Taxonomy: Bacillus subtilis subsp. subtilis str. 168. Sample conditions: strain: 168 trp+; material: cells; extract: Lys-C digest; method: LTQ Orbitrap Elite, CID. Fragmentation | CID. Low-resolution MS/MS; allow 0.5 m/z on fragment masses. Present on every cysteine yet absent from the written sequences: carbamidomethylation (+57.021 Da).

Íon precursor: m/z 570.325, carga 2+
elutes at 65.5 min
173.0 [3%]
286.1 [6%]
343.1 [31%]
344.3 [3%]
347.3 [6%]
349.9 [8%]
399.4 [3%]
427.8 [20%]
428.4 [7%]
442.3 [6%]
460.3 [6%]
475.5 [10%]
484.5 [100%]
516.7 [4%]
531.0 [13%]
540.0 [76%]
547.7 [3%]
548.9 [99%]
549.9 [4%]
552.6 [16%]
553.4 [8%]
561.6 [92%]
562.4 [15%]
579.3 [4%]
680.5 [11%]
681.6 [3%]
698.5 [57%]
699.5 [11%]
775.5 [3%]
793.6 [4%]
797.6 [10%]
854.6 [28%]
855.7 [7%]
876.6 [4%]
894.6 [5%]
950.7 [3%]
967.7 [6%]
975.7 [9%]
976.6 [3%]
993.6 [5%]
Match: [+43.0058]-ELGVHTITVK
Posterior probability: 0.90
Chemical formula: C50H86N14O16 | Monoisotopic mass: 1138.6346 Da | Explained intensity: 51% | Bonds covered: 9 of 9 | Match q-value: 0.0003 | From protein: Ktr system potassium uptake protein C (ktrC, P39760)
Fragment annotation: [(484.5, "y9^2"), (698.5, "y6"), (343.1, "b3"), (854.6, "y8"), (427.8, "y8^2"), (699.5, "y6 13C"), (680.5, "b6 or y6-18"), (475.5, "y9-18^2"), (797.6, "y7"), (975.7, "b9-18"), (349.9, "y6^2"), (855.7, "y8 13C"), (967.7, "y9"), (460.3, "y4"), (286.1, "b2"), (347.3, "y3"), (993.6, "b9"), (894.6, "b8"), (876.6, "b8-18"), (793.6, "b7"), (579.3, "b5"), (173.0, "b1"), (775.5, "b7-18"), (976.6, "b9-18 13C"), (950.7, "y9-17"), (399.4, "y7^2")]